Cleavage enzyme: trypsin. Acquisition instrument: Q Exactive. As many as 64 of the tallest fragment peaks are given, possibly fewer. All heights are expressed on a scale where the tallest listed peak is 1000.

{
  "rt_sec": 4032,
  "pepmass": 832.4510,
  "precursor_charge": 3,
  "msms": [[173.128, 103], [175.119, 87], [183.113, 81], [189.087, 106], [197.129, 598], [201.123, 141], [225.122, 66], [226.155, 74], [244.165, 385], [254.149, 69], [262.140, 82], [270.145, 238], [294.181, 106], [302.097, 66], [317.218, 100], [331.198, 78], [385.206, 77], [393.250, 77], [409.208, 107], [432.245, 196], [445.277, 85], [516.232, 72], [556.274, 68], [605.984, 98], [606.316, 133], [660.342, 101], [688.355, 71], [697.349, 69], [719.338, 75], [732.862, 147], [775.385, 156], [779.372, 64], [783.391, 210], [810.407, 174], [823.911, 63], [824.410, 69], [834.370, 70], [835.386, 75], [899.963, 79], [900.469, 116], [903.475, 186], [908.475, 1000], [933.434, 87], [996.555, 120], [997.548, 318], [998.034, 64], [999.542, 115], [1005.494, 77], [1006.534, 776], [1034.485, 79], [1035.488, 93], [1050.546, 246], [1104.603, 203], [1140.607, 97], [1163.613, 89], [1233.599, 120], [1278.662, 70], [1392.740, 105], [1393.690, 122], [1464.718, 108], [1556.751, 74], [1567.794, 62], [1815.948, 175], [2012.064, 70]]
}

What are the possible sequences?
STVPVPVPVYC(cam)RPLLENEQGIK
Confidence in the match: firm, 99%

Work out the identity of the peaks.
173.13 internal-TV-CO
183.11 internal-TV-H2O
189.09 b2
197.13 internal-VP
201.12 internal-TV
270.15 b3-H2O
294.18 internal-PVP
317.22 y3
385.21 b4
393.25 internal-VPVP
409.21 y7 2+
445.28 y4
688.36 y6
810.41 y13 2+
899.96 y15-NH3 2+
900.47 y15-NH3 2+ 13C
908.48 y15 2+
997.55 y17-H2O 2+
998.03 y17-NH3 2+
1006.53 y17 2+
1104.60 y19 2+
1140.61 y10
1815.95 y15
2012.06 y17

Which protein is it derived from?
RH2 domain-containing protein (DPMN_107137, A0A9D4QJM4), residues 59 to 80.